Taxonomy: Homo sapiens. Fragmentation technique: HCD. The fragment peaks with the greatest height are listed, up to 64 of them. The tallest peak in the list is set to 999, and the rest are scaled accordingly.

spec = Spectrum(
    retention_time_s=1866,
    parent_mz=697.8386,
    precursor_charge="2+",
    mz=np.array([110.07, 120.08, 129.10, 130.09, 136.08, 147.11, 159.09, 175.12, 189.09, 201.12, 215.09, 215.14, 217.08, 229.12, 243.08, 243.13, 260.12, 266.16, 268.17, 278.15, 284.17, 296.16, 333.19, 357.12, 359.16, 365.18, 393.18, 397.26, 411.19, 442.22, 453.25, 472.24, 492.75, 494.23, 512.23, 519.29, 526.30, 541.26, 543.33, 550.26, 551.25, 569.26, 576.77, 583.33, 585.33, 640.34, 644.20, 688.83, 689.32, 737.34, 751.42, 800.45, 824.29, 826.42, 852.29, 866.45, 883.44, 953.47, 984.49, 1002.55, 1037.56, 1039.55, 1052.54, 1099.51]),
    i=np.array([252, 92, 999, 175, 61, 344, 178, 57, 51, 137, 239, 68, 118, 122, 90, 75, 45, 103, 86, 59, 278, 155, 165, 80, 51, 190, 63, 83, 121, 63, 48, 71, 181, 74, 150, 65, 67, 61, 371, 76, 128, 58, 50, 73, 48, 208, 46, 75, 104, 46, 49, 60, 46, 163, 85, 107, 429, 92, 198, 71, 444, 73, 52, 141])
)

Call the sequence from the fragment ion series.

Taking the precursor at m/z 697.8386 with its charge of 2+, we get a neutral mass of 1393.663 Da.

y ions: C-terminus first, starting mass water plus a proton (19.018):
y1 147.11: +128.09 = K
y2 284.17: +137.06 = H
y3 397.26: +113.09 = L/I
y4 526.30: +129.04 = E
y5 640.34: +114.04 = N
y6 826.42: +186.08 = W
y7 883.44: +57.02 = G
y8 984.49: +101.05 = T
y9 1099.51: +115.02 = D
Mass difference, last y ion to MH+: 295.16 = a stretch that the mass alone does not identify

b series, reading in from the N-terminus, initial value a proton (1.007):
b ion 296.16: +295.15 = a stretch that the mass alone does not identify
b ion 411.19: +115.03 = D
b ion 512.23: +101.04 = T
b ion 569.26: +57.03 = G

What the steps support is <295.15>DTGWNELHK; they leave the rest open. Mass does not tell L from I, so L stands for either.

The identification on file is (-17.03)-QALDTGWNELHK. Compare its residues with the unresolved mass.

(-17.03)-QAL weighs 295.153, for the gap of 295.15.
Total: 1393.663 Da calculated, 1393.663 Da from the precursor.

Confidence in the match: 0.99
Fragment ions:
147.11	y1
284.17	y2
397.26	y3
526.30	y4
640.34	y5
826.42	y6
883.44	y7
442.22	y7^2
984.49	y8
492.75	y8^2
1099.51	y9
550.26	y9^2
296.16	b3
411.19	b4
512.23	b5
569.26	b6
129.10	y1-18
130.09	y1-17
266.16	y2-18
541.26	y9-18^2
278.15	b3-18
393.18	b4-18
494.23	b5-18
551.25	b6-18
268.17	a3
688.83	parent-18^2
689.32	parent-17^2
189.09	int. DT-28
201.12	int. LD-28
215.14	int. EL-28
217.08	int. DT
229.12	int. LD
243.13	int. EL
110.07	immonium H
159.09	immonium W